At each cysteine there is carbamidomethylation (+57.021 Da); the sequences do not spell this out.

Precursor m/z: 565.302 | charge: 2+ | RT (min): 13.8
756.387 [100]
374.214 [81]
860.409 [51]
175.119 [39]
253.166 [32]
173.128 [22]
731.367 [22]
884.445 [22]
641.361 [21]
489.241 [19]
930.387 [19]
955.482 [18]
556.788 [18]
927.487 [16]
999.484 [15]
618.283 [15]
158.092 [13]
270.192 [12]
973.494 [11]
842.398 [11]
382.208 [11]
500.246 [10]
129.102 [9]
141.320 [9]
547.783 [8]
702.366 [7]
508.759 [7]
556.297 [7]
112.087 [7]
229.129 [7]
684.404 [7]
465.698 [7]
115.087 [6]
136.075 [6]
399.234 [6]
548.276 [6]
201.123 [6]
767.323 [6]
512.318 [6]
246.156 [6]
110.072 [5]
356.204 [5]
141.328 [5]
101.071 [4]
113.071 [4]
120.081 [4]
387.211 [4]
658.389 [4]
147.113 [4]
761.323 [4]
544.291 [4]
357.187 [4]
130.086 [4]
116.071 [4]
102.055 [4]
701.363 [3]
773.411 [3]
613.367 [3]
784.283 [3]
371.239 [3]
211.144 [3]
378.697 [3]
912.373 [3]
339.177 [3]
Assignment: LRELEDQAR - firm
Modified residues: none; Cleavages seen: 8 of 8; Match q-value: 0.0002; Taxon: Homo sapiens
Annotated peaks: 175.119 (y1), 246.156 (y2), 374.214 (y3), 489.241 (y4), 618.283 (y5), 731.367 (y6), 860.409 (y7), 508.759 (y8^2+), 270.192 (b2), 399.234 (b3), 512.318 (b4), 641.361 (b5), 756.387 (b6), 378.697 (b6^2+), 884.445 (b7), 955.482 (b8), 158.092 (y1-NH3), 229.129 (y2-NH3), 356.204 (y3-H2O), 357.187 (y3-NH3), 842.398 (y7-H2O), 999.484 (y8-NH3), 500.246 (y8-NH3^2+), 253.166 (b2-NH3), 382.208 (b3-NH3), 371.239 (a3), 613.367 (a5), 927.487 (a8), 556.297 (p-H2O^2+), 556.788 (p-NH3^2+), 101.071 (immonium Q), 102.055 (immonium E), 112.087 (immonium R-NH3)

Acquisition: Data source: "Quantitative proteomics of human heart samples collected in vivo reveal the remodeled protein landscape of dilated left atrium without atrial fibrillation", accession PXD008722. The sample was taken from Homo sapiens. Experimental condition: material: right atrium biopsy; clinical group: mitral valve regurgitation; fraction: 1. Peptides were generated by digestion with trypsin. Spectra were recorded on Q Exactive using HCD fragmentation.